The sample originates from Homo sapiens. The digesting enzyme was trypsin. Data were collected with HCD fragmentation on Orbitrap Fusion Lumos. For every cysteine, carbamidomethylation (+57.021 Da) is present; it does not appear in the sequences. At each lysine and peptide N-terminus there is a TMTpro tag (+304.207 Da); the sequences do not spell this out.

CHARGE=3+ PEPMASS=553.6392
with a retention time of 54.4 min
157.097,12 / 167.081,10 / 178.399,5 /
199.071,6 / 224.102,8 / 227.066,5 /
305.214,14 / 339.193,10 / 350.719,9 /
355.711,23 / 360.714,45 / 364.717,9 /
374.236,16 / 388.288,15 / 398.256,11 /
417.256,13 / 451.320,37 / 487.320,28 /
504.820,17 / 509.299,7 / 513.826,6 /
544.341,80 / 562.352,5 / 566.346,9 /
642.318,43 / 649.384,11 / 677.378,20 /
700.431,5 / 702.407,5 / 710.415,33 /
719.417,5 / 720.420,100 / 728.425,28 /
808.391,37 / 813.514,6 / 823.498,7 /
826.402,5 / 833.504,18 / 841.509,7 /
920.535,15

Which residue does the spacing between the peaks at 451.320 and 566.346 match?
Here the gap is 115.026, a match for aspartate (D) with its residue mass of 115.027.

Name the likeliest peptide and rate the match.
#1 S[Phospho]VAPSPAVDK (prob. 99%)

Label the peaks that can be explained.
b3-H3PO4 544.341 | b3 642.318 | y1 451.320 | b5-H2O 808.391 | b5-H3PO4 728.425 | y5 833.504 | y6 920.535 | whole tag 305.214 | y5 2+ 417.256 | y2 566.346 | y7 2+ 509.299 | b5 826.402

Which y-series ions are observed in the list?
y1, y2, y5, y6 and y7.

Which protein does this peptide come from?
Lysine-specific demethylase 5C (KDM5C, P41229), residues 959 to 968.

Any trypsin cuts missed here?
Missed sites: 0.

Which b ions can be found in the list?
b3 and b5.